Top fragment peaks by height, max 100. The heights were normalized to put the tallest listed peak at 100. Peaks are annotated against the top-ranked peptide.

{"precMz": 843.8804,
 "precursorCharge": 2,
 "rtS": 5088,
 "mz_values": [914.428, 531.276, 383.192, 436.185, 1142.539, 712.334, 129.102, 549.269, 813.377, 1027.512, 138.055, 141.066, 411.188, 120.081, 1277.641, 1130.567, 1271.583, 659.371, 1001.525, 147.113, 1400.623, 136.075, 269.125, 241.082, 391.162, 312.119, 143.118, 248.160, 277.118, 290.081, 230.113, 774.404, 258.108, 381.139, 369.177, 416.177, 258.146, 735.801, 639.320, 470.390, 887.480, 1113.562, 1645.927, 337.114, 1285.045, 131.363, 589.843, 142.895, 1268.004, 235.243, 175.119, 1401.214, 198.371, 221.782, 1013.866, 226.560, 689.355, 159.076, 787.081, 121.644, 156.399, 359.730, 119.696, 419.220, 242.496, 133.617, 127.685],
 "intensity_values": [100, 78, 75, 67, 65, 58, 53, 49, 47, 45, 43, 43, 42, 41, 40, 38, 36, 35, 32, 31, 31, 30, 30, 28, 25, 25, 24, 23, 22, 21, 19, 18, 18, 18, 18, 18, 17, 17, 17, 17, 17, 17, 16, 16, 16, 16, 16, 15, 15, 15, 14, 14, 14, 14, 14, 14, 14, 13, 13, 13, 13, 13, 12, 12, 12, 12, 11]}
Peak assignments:
* 147.113 = y(1)
* 436.185 = y(3)
* 549.269 = y(4)
* 712.334 = y(5)
* 813.377 = y(6)
* 914.428 = y(7)
* 1027.512 = y(8)
* 1142.539 = y(9)
* 1271.583 = y(10)
* 1400.623 = y(11)
* 159.076 = b(2)
* 416.177 = b(4)
* 129.102 = y(1)-H2O
* 258.146 = y(2)-H2O
* 141.066 = b(2)-H2O
* 269.125 = b(3)-H2O
* 136.075 = Imm-Y
Call: GTQEEDLTTYLC[Carbamidomethyl]EK (99%)
Calculated mass: 1685.7454 Da | Matched intensity: 40% | Bond coverage: 11 of 13 | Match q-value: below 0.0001 | Protein: Protein canopy homolog 3 (cnpy3, A0A8P4GFC1) | Organism: Dicentrarchus labrax | Observed mass: 1685.746 Da

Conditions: Sample: Dicentrarchus labrax. Conditions of this sample: material: liver; time: 85 days of feeding. Protein digestion was performed with trypsin. Instrument: Q Exactive.